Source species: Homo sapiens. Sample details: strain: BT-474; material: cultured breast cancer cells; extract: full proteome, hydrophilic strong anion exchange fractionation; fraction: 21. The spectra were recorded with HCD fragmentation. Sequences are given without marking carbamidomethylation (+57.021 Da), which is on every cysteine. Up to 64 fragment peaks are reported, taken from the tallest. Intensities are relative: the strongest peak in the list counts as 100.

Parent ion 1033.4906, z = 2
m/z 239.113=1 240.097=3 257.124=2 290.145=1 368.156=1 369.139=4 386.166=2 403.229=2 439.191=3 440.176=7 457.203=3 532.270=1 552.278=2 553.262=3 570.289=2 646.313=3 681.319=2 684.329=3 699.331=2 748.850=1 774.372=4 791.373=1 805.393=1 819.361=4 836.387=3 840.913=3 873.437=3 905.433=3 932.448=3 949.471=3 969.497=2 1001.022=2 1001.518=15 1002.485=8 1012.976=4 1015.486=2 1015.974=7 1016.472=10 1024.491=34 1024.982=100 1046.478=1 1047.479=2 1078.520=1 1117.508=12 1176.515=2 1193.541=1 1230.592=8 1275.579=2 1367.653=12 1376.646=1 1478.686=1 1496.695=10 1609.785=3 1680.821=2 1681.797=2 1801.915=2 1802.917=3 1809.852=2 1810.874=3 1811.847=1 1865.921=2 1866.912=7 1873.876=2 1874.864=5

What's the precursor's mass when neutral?
From (m/z − 1.00728) × 2 we get 2064.967 Da.

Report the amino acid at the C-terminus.
Residue: arginine (R).

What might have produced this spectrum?
QQEAIEHIDEVQNEIDR
How sure: 0.99

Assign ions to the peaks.
1024.982 → parent-NH3^2+
1024.491 → parent-H2O^2+
1117.508 → y9
1367.653 → y11
1496.695 → y12
1230.592 → y10
1002.485 → y8
440.176 → b4-NH3
819.361 → b7-NH3
774.372 → y6
369.139 → b3-NH3
873.437 → y7
1609.785 → y13
836.387 → b7
457.203 → b4
240.097 → b2-NH3
949.471 → b8
905.433 → y15^2+
932.448 → b8-NH3
553.262 → b5-NH3
684.329 → y11^2+
439.191 → b4-H2O
840.913 → y14^2+
646.313 → y5
1809.852 → y15
1680.821 → y14
1047.479 → b9-NH3
403.229 → y3
570.289 → b5
681.319 → b6-H2O
257.124 → b2
552.278 → b5-H2O
1176.515 → b10-NH3
1275.579 → b11-NH3
699.331 → b6
386.166 → b3
532.270 → y4
368.156 → b3-H2O
1193.541 → b10
239.113 → b2-H2O
290.145 → y2
805.393 → y13^2+
1478.686 → y12-H2O
748.850 → y12^2+

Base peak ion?
m/z 1024.982 is parent-NH3^2+: the whole peptide after loss of ammonia.

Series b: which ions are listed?
b2, b3, b4, b5, b6, b7, b8 and b10.

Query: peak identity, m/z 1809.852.
m/z 1809.852 is labelled y15, which refers to the last 15 residues (EAIEHIDEVQNEIDR), charge 1+.